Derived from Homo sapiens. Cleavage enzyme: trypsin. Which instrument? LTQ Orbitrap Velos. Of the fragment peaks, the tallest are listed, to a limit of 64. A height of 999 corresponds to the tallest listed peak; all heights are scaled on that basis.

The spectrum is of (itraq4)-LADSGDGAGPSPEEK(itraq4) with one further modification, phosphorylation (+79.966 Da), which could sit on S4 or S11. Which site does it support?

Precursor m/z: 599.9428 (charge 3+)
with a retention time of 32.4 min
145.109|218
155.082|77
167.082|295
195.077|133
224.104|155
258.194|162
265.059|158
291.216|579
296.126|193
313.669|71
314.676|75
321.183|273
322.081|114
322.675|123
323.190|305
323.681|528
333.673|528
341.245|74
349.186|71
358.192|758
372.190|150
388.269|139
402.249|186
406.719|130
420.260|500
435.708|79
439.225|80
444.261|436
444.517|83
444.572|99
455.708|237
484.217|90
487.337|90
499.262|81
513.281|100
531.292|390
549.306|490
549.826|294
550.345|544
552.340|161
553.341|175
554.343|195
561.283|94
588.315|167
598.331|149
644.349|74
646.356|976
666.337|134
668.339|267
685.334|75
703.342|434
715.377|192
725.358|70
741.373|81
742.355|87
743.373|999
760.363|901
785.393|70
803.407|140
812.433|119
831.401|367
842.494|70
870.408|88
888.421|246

The position is S11, as in (itraq4)-LADSGDGAGPS(ph)PEEK(itraq4). The signal assigned to b6 at 703.342, b7 at 760.363 and b8 at 831.401 is compatible with S11 and not with S4.

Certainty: 0.99
Peak identities: 646.36 is y4, 760.36 is b7, 358.19 is y5-H3PO4^2+, 291.22 is y1, 323.68 is y4^2+, 420.26 is y2, 549.31 is y3, 444.26 is b3, 703.34 is b6, 531.29 is b4, 831.40 is b8, 888.42 is b9, 455.71 is y6^2+, 145.11 is cleaved tag, 715.38 is y5-H3PO4, 402.25 is y2-H2O, 588.32 is b5, 258.19 is b1, 265.06 is int(PS(ph)), 803.41 is a8, 406.72 is y6-H3PO4^2+, 812.43 is y6-H3PO4, 322.08 is int(GPS(ph)), 513.28 is b4-H2O, 484.22 is y7^2+, 870.41 is b9-H2O, 742.36 is b7-H2O, 499.26 is y9-H3PO4^2+, 155.08 is int(GP), 685.33 is b6-H2O, 314.68 is y4-H2O^2+